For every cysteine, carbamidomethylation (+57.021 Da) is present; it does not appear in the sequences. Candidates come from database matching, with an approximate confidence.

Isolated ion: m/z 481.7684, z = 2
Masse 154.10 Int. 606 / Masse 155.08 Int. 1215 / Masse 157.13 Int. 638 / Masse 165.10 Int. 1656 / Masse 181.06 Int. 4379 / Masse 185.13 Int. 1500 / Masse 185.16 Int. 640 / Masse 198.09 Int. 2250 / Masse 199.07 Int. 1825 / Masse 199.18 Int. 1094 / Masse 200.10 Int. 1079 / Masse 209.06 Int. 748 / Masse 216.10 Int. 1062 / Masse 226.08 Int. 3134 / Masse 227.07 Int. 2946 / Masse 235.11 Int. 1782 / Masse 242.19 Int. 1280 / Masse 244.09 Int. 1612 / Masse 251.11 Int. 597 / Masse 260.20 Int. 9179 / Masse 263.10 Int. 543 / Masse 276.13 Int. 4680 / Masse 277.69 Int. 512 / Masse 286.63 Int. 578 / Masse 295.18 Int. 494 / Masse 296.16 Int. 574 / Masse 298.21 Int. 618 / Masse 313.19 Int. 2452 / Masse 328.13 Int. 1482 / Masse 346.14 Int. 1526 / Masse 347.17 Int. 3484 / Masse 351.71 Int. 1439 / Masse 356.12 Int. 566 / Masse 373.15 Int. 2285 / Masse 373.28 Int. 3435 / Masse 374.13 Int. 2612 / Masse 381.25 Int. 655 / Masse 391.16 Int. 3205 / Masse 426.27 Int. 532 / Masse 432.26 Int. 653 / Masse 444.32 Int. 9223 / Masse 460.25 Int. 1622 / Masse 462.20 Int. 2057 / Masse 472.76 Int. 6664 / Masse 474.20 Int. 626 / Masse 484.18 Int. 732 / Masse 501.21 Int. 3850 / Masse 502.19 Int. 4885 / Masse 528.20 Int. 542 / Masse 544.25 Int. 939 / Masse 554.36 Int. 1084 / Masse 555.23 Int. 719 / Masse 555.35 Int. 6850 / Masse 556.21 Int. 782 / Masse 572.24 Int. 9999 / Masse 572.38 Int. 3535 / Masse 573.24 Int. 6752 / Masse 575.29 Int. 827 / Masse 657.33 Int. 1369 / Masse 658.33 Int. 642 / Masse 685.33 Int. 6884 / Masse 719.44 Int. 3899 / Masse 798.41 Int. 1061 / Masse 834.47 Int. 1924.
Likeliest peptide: QDFQALIK (secure, 99%)
PTMs: none
Precursor mass error: -1.1 ppm
Explained intensity: 75%
Residues whose order the peaks leave open: I7-K8
Fragment assignments: 572.24: b5-H2O+, 444.32: y4+, 260.20: y2+, 685.33: b6-H2O+, 555.35: y5-NH3+, 472.76: prec-H2O++, 502.19: b4-NH3+, 276.13: FQ internal, 719.44: y6+, 501.21: b4-H2O+, 572.38: y5+, 347.17: FQA internal, 373.28: y3+, 391.16: b3+, 226.08: b2-H2O+, 227.07: b2-NH3+, 374.13: b3-NH3+, 313.19: QAL internal, 373.15: b3-H2O+, 462.20: DFQA internal, 834.47: y7+, 235.11: DF-CO internal, 460.25: FQAL internal, 244.09: b2+, 185.13: AL internal, 351.71: y6-NH3++, 242.19: y2-H2O+, 200.10: QA internal, 216.10: a2+, 798.41: b7-H2O+, 157.13: AL-CO internal, 298.21: ALI internal, 263.10: DF internal, 426.27: QALI internal

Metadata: Species listed for the study: Alteromonas macleodii and Ruegeria pomeroyi DSS-3. Conditions of this sample: strain: DSS-3; material: cells; medium: acetate. Cleavage enzyme: trypsin. Data were collected on Orbitrap Fusion.